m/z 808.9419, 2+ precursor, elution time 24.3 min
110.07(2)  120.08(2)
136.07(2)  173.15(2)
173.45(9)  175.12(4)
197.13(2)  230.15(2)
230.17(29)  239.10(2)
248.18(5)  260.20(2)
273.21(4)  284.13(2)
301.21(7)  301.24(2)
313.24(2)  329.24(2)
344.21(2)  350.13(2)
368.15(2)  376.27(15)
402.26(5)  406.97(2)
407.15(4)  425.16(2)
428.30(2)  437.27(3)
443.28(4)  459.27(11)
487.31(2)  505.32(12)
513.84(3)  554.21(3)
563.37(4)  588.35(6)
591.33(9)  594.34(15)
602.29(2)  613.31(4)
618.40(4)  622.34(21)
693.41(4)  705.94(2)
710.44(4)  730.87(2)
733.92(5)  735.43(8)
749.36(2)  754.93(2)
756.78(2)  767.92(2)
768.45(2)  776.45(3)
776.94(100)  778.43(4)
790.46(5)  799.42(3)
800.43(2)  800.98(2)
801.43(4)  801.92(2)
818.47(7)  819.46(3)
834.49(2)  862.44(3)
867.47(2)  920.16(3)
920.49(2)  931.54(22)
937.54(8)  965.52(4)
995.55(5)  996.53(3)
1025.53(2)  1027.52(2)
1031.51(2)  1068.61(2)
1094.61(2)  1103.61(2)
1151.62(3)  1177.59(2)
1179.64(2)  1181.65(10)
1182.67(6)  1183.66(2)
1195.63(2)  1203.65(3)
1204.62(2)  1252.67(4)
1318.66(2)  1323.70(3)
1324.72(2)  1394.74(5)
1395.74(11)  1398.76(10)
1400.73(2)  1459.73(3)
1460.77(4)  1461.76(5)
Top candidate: (tmt)-ATGYPVFM(ox)EK(tmt)
Assignment confidence: 0.99
Elemental formula: C69[13C]8H119N13[15N]2O20S
Monoisotopic mass: 1615.8686 Da
Precursor error: +0.4 ppm
Share of listed intensity explained: 56%
Bond coverage: 8 of 9
Source protein: Protein DJ-1 homolog A (DJ1A, Q9FPF0)
Position in protein: 125-134
Species: Arabidopsis thaliana
Neutral mass: 1615.869 Da
Order not fixed by the main ion series: P5-V6
Assignments:
| m/z | ion |
|---|---|
| 120.08 | imm F |
| 136.07 | imm Y |
| 230.17 | intact tag |
| 273.21 | a1 |
| 301.21 | b1 |
| 376.27 | y1 |
| 402.26 | b2 |
| 459.27 | b3 |
| 487.31 | y2-18 |
| 505.32 | y2 |
| 588.35 | y3-64 |
| 594.34 | a4 |
| 622.34 | b4 |
| 735.43 | y4-64 |
| 776.94 | precursor-64^2+ |
| 790.46 | a6 |
| 799.42 | y4 |
| 800.43 | precursor-17^2+ |
| 818.47 | b6 |
| 834.49 | y5-64 |
| 931.54 | y6-64 |
| 937.54 | a7 |
| 965.52 | b7 |
| 995.55 | y6 |
| 1094.61 | y7-64 |

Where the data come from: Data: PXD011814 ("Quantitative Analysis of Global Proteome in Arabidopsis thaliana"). Sample from Arabidopsis thaliana. Sample details: material: seedling. For digestion, trypsin was used. The spectra come from Q Exactive, and fragmentation was by HCD.